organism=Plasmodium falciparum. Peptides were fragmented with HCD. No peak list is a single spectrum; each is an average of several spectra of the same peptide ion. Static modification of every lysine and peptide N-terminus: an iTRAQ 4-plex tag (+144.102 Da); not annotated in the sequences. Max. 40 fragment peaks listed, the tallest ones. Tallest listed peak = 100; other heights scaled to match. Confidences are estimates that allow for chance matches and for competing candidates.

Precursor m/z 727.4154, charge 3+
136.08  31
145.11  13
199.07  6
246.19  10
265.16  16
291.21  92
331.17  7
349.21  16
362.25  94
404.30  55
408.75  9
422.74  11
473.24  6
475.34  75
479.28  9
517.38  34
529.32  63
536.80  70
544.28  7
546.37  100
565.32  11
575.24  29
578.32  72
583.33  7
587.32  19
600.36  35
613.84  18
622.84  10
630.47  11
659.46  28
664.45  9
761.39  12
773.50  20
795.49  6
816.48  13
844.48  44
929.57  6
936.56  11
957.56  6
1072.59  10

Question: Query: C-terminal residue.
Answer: K, that is, lysine.

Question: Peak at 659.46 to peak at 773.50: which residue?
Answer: A difference of 114.04 is observed; it matches asparagine (N), residue mass 114.04.

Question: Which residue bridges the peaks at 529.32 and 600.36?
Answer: The gap amounts to 71.04; the matching residue is alanine (A) at residue mass 71.04.

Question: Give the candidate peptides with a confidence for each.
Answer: {"RLDAPFIDTAYNLALAK": "99%"}

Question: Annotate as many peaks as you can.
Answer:
  291.21 y1 +K
  362.25 y2 +A
  475.34 y3 +L
  546.37 y4 +A
  659.46 y5 +L
  773.50 y6 +N
  936.56 y7 +Y
  529.32 b3 +RLD
  265.16 b3++
  600.36 b4 +A
  349.21 b5++ +P
  844.48 b6 +F
  422.74 b6++
  957.56 b7 +I
  479.28 b7++
  1072.59 b8 +D
  536.80 b8++
  587.32 b9++ +T
  622.84 b10++ +A
  761.39 b12++ +YN
  583.33 b4-NH3
  578.32 b9-H2O++
  613.84 b10-H2O++
  816.48 a6
  929.57 a7
  473.24 internal PFID
  136.08 Y immonium
  145.11 cleaved tag

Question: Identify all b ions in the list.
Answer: b3, b4, b5, b6, b7, b8, b9, b10 and b12.